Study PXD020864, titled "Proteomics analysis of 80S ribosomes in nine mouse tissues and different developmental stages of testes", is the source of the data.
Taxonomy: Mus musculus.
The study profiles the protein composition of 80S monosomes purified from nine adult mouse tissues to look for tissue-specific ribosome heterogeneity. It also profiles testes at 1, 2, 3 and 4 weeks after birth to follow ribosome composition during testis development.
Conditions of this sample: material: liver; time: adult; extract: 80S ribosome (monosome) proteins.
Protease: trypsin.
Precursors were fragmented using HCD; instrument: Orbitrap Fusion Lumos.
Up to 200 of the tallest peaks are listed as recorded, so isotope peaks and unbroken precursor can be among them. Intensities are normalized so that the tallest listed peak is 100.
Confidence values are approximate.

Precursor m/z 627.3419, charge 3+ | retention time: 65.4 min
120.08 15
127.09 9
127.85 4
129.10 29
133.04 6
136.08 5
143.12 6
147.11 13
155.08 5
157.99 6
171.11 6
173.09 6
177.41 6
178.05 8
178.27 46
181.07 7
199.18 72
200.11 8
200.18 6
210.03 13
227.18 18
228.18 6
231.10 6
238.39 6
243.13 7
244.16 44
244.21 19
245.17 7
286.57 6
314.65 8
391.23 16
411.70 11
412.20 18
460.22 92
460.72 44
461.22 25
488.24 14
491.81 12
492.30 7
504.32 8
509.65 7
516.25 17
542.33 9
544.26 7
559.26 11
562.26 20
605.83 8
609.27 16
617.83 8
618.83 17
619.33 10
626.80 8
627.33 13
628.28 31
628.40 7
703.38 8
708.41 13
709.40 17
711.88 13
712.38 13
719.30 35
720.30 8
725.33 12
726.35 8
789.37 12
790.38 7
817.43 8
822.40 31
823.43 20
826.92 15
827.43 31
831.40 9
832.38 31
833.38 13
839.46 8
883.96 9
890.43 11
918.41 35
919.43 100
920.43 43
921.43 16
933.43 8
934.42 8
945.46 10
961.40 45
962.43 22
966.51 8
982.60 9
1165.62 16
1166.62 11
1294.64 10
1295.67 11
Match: IITEKETEIN[+0.9840]GFLFPK
How sure: fairly confident
Calculated mass: 1878.9979 Da
Matched intensity: 23%
Cleavages seen: 10 of 15
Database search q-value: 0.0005
Protein's organism: Mus musculus
Stretches of unproven order: T3-E4, E6-I9, G11-F12
Annotated peaks:
120.08,F immonium
129.10,y1-H2O+
147.11,y1+
199.18,a2+
200.18,a2+ M+1
227.18,b2+
228.18,b2+ M+1
244.16,y2+
245.17,y2+ M+1
391.23,y3+
488.24,int TEKE
504.32,y4+
703.38,y12-H2O++
708.41,y6+
712.38,y12++
823.43,y7+
827.43,y14++
883.96,y15++
1295.67,y11+